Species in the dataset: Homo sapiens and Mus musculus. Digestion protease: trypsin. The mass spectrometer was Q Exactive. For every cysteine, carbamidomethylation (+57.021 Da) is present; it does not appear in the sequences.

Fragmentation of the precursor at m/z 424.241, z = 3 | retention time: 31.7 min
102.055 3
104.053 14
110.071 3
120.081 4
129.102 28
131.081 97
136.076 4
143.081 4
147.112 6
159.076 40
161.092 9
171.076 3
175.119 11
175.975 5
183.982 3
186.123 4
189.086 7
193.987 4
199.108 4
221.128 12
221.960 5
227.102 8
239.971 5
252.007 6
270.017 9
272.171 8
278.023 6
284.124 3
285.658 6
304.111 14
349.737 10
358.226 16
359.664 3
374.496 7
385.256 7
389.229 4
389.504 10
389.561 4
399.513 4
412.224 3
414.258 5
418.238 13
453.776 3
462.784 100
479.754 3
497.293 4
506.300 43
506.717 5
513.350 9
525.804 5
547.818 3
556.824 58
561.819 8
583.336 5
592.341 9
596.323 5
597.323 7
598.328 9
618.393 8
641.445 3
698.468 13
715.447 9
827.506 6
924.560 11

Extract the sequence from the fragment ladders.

Precursor neutral mass is 1269.701 Da (m/z 424.241, charge state 3+).

Beginning at water plus a proton (19.018), read the y ions from the C-terminus:
y1 175.119: +156.101 = R
y2 272.171: +97.052 = P
y3 385.256: +113.085 = L/I
y4 513.350: +128.094 = K
y5 641.445: +128.095 = K
y6 698.468: +57.023 = G
y7 827.506: +129.038 = E
y8 924.560: +97.054 = P
MH+ minus the last y ion: 346.15 = an open gap

These steps get as far as <346.15>PEGKKLPR, leaving the gaps open. Mass does not tell L from I, so L stands for either.

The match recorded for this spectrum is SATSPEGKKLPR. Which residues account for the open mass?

SATS weighs 346.149, for the gap of 346.15.
Total: 1269.704 Da calculated, 1269.701 Da from the precursor.

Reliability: firm
Fragment assignments:
102.055 Imm-E
131.081 a2
159.076 b2
161.092 internal TS-CO
171.076 internal TS-H2O
175.119 y1
186.123 internal GK
189.086 internal TS
199.108 internal PE-CO
227.102 internal PE
272.171 y2
284.124 internal PEG
349.737 y6^2
385.256 y3
414.258 y7^2
418.238 prec-H2O^3
453.776 y8-H2O^2
462.784 y8^2
497.293 y9-H2O^2
506.300 y9^2
513.350 y4
547.818 y10-H2O^2
556.824 y10^2
583.336 y11-H2O^2
592.341 y11^2
641.445 y5
698.468 y6
827.506 y7
924.560 y8